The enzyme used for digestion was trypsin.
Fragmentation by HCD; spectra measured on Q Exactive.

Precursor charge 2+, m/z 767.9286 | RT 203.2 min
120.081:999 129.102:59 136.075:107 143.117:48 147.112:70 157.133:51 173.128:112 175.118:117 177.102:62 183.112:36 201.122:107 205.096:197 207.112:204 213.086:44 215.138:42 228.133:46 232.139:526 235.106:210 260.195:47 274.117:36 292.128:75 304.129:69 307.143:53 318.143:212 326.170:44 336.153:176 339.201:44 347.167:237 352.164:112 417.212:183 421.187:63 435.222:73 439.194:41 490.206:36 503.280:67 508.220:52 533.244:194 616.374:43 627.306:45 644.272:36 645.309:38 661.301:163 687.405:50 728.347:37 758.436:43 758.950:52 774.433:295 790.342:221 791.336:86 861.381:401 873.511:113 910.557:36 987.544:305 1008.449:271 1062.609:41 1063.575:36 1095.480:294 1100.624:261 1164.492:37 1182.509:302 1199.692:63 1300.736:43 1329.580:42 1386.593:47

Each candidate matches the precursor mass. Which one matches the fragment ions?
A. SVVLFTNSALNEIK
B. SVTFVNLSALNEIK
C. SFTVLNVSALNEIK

SFTVLNVSALNEIK, choice C.

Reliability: secure, 99%
Identified fragments:
  120.081 imm F
  129.102 y1-H2O+
  147.112 y1+
  173.128 int(TV-CO)
  183.112 int(TV-H2O)
  201.122 int(TV)
  207.112 a2+
  228.133 int(LN)
  235.106 b2+
  260.195 y2+
  318.143 b3-H2O+
  336.153 b3+
  417.212 b4-H2O+
  435.222 b4+
  503.280 y4+
  687.405 y6+
  774.433 y7+
  987.544 y9+
  1100.624 y10+
  1199.692 y11+
  1300.736 y12+